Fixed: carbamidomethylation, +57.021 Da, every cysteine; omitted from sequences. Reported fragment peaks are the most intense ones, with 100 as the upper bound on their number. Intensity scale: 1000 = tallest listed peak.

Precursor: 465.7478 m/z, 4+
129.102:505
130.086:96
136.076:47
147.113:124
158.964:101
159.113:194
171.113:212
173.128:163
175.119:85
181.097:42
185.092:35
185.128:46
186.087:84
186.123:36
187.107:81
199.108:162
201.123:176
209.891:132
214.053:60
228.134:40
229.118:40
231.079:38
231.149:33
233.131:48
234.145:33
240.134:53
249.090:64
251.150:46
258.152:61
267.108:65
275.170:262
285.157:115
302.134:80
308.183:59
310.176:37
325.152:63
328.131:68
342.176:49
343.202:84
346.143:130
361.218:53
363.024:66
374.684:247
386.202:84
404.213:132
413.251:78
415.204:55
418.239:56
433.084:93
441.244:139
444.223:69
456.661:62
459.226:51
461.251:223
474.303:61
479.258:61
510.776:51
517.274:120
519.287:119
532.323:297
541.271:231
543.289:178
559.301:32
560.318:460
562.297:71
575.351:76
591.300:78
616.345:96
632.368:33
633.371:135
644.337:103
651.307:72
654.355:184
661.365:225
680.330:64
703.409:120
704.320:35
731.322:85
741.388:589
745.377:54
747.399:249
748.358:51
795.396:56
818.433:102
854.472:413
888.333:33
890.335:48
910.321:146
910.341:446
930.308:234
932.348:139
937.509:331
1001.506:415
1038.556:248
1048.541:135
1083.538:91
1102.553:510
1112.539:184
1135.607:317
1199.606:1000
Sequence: FKANVTPTM[+15.9949]LSLHEGAK, near certain, 99%
Modifications: oxidation on M9
Chemical formula: C82H134N22O25S
Calculated monoisotopic mass: 1858.9611 Da
Intensity explained: 56%
Backbone bonds with an ion: 12 of 16
Species: Candidatus Nitrosocaldus
Order not fixed by the main ion series: F1-N4, G15-A16
Peak labels:
129.102 y1-H2O+
130.086 y1-NH3+
147.113 y1+
181.097 y5+++
201.123 y2-NH3+
275.170 y3+
285.157 int(ANV)
328.131 int(PTM[+15.9949]-H2O)
346.143 int(PTM[+15.9949])
386.202 y4-H2O+
404.213 y4+
413.251 int(KANV)
444.223 b4-NH3+
459.226 int(PTM[+15.9949]L)
461.251 b4+
532.323 a5+
541.271 y5+
543.289 b5-NH3+
560.318 b5+
591.300 y11-H2O++
633.371 a6+
644.337 b6-NH3+
654.355 y6+
661.365 b6+
741.388 y7+
854.472 y8+
937.509 y9-CH4SO+
1001.506 y9+
1038.556 y10-CH4SO+
1102.553 y10+
1135.607 y11-CH4SO+
1199.606 y11+

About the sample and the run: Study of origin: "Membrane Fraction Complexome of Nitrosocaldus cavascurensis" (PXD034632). Sample origin: Candidatus Nitrosocaldus cavascurensis. The sample: material: cell membrane fraction; medium: freshwater medium with 1 mM ammonium chloride and 1 mM pyruvate; setting: bioreactor batch culture at 68 °C, pH 7.0; extract: n-dodecyl-beta-D-maltoside solubilized membrane proteins, blue-native PAGE gel bands. The sample was digested using trypsin. Source instrument: Q Exactive HF. Fragment m/z values are singly charged equivalents where a charge could be assigned, and as recorded otherwise.